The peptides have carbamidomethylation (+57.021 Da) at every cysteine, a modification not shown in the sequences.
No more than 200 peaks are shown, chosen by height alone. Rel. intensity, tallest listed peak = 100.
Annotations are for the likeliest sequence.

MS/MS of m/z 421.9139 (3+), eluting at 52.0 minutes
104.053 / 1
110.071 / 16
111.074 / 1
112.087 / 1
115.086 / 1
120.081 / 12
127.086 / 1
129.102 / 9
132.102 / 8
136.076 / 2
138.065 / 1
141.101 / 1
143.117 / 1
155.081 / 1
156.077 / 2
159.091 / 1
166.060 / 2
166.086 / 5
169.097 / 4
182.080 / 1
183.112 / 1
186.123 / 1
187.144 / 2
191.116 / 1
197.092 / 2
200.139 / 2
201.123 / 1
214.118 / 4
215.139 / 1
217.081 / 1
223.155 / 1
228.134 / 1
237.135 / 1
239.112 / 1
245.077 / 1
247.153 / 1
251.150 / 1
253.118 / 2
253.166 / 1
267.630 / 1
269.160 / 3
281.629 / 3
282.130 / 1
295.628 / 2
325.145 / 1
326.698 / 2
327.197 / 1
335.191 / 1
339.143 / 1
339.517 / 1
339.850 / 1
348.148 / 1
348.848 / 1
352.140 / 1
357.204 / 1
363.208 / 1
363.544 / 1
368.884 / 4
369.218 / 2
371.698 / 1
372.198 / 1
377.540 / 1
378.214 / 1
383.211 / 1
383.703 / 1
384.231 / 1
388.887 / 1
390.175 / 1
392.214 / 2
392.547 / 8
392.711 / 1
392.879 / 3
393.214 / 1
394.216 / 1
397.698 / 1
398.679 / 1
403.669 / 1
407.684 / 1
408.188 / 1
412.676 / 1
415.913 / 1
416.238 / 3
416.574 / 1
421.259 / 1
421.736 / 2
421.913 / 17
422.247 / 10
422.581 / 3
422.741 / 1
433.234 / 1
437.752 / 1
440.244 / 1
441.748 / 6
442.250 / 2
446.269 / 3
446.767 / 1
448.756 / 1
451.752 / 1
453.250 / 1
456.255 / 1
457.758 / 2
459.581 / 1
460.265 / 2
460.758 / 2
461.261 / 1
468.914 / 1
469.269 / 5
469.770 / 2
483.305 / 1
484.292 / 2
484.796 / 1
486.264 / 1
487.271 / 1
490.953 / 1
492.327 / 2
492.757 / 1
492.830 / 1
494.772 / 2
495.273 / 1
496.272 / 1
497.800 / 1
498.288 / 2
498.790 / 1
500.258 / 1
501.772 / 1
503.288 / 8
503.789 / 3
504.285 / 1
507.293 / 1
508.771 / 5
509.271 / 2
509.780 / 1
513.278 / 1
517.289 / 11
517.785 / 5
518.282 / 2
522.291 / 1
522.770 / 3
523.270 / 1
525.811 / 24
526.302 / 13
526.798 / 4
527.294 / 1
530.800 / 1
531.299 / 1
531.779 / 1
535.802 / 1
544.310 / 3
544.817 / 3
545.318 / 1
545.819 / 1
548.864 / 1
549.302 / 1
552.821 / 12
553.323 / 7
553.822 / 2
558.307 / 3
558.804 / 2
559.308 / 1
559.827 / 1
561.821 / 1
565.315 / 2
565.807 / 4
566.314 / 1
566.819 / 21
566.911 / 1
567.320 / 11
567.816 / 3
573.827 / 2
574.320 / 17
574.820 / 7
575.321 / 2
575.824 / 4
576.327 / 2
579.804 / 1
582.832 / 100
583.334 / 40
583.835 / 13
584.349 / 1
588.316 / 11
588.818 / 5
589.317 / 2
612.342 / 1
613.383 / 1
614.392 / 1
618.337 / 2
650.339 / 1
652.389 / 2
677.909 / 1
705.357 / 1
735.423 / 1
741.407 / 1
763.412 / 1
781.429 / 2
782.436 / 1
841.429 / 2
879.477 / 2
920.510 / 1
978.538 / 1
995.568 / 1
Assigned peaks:
y1: 132.10
y2: 269.16
y6: 652.39
y6^2+: 326.70
y7: 781.43
y8^2+: 469.27
y9^2+: 525.81
y10^2+: 582.83
b2: 214.12
b4: 483.31
b5: 612.34
b8^2+: 441.75
b9: 995.57
b9^2+: 498.29
b10^2+: 566.82
y2-18: 251.15
y8-17: 920.51
y8-18^2+: 460.27
y8-17^2+: 460.76
y10-18^2+: 573.83
y10-17^2+: 574.32
b2-17: 197.09
b8-17^2+: 433.23
b9-17: 978.54
b10-17^2+: 558.31
a2: 186.12
a5: 584.35
precursor-18^3+: 415.91
precursor-17^3+: 416.24
precursor^3+: 421.91
internal NL-28: 200.14
internal NL: 228.13
internal LREG: 456.26
internal NLRE: 513.28
imm(H): 110.07
imm(R-17): 112.09
imm(H) isotope: 111.07
y6^2+ isotope: 327.20
precursor-17^3+ isotope: 416.57
precursor^3+ isotope: 422.25
precursor^3+ 2nd isotope: 422.58
b8^2+ isotope: 442.25
y8-17^2+ isotope: 461.26
y8^2+ isotope: 469.77
b9^2+ isotope: 498.79
b10-17^2+ isotope: 558.80
b10-17^2+ 2nd isotope: 559.31
b10^2+ isotope: 567.32
b10^2+ 2nd isotope: 567.82
y10-17^2+ isotope: 574.82
y10-17^2+ 2nd isotope: 575.32
y10^2+ isotope: 583.33
y10^2+ 2nd isotope: 583.84
y7 isotope: 782.44
Top hit: VNLREGGRLHL (almost certain, 99%)
Calculated mass: 1262.7208 Da
Error: -0.7 ppm
Bond coverage: 8 of 10
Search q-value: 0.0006
Protein: Pleckstrin homology domain-containing family B member 1 (PLEKHB1, Q9UF11)
Precursor neutral mass: 1262.720 Da
Cleavage: one end was not made by the enzyme

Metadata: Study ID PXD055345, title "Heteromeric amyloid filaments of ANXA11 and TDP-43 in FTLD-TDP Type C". This one is from Homo sapiens. Conditions of this sample: material: prefrontal cortex, sarkosyl-insoluble filament extract; clinical group: FTLD-TDP type C; extract: sarkosyl-insoluble, chymotrypsin digest; fraction: 4. Proteins were digested with chymotrypsin. Which instrument and fragmentation? Q Exactive Plus and HCD.